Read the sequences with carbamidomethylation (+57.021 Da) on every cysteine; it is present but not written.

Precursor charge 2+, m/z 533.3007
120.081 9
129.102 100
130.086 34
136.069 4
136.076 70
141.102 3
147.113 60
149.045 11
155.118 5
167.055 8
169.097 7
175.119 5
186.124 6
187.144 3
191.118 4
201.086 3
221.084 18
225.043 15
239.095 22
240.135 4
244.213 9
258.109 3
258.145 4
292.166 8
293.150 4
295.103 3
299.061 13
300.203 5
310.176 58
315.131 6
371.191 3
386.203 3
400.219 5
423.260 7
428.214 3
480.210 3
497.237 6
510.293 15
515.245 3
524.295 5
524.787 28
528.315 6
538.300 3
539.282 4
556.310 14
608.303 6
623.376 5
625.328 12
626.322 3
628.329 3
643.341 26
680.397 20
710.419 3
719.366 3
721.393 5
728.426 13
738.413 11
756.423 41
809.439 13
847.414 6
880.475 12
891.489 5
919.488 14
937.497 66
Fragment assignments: y1-H2O = 129.102, imm. Y = 136.076, y9 = 937.497, y1 = 147.113, y2 = 310.176, b8 = 756.423, y1-NH3 = 130.086, parent-NH3 2+ = 524.787, b7 = 643.341, y6 = 680.397, y4 = 510.293, b9 = 919.488, b6 = 556.310, y7 = 809.439, a8 = 728.426, b7-H2O = 625.328, y8 = 880.475, b8-H2O = 738.413, y2-H2O = 292.166, b2-NH3 = 169.097, y3 = 423.260, internal GAEG = 315.131, a6 = 528.315, b2 = 186.124, y5 = 623.376, parent-H2O 2+ = 524.295, a9 = 891.489, b3-NH3 = 240.135, b6-NH3 = 539.282, internal GIS = 258.145, y2-NH3 = 293.150, b4 = 386.203, internal GAE = 258.109, b6-H2O = 538.300, internal AE = 201.086, internal AEGI = 371.191
What it could be:
1. KGAEGISIYK (very strong)
Modified residues: none
Monoisotopic mass: 1064.5866 Da
Precursor error: +0.2 ppm
Source protein: Profilin-1 (EHI_176140, P49230)
Location: 85-94
Species: Entamoeba histolytica
Residues the ladder does not order: none

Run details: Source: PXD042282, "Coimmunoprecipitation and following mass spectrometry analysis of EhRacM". The specimen is from Entamoeba histolytica HM-1:IMSS. Recorded for this sample: strain: HM-1:IMSS; material: trophozoites; genotype: empty vector (pEhEx-HA mock); treatment: DSP crosslinking; medium: BIS medium; extract: anti-HA co-immunoprecipitation eluate. Protease for the digest: trypsin. The data come from Orbitrap Fusion Lumos.